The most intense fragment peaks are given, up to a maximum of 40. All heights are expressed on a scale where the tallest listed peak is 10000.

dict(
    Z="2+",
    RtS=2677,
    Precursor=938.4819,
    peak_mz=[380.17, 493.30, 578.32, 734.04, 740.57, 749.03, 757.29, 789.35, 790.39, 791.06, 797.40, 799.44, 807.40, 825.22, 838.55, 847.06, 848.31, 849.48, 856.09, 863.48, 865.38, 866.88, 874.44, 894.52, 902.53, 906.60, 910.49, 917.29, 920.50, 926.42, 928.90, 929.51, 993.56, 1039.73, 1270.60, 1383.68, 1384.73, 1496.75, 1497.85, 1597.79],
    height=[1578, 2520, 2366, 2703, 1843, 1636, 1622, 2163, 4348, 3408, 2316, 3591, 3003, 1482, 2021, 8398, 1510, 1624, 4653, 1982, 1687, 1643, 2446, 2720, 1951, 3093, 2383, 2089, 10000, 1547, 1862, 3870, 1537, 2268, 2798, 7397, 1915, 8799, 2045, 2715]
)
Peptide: VVSAHGSNLQNYILTLM[Oxidation]
How sure: very likely
Modified residues: oxidation on M17
Formula: C82H134N22O26S
Calculated monoisotopic mass: 1874.9560 Da
Backbone bonds with an ion: 6 of 16
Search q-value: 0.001
Order not fixed by the main ion series: V1-Q10, N11-Y12
Labelled peaks: 1496.75: b(14); 1383.68: b(13); 856.09: b(16)^2; 929.51: precursor-18^2; 799.44: b(15)^2; 1270.60: b(12); 1597.79: b(15); 493.30: y(4); 1497.85: b(14) 13C; 1384.73: b(13) 13C; 865.38: b(9) or y(7)-18; 749.03: b(14)^2; 380.17: y(3); 993.56: b(10); 848.31: b(9)-17

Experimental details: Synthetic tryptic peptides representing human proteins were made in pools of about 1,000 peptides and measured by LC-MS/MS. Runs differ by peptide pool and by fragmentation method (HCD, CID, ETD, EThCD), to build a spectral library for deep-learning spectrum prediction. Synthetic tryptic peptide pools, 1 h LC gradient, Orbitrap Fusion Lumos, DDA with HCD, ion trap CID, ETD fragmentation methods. Sample conditions: run type: standard; material: synthetic tryptic peptide pool. MS2 fragmentation method: CID. Fragment masses are of low resolution, good to about 0.5 m/z. Origin: chemical peptide synthesis.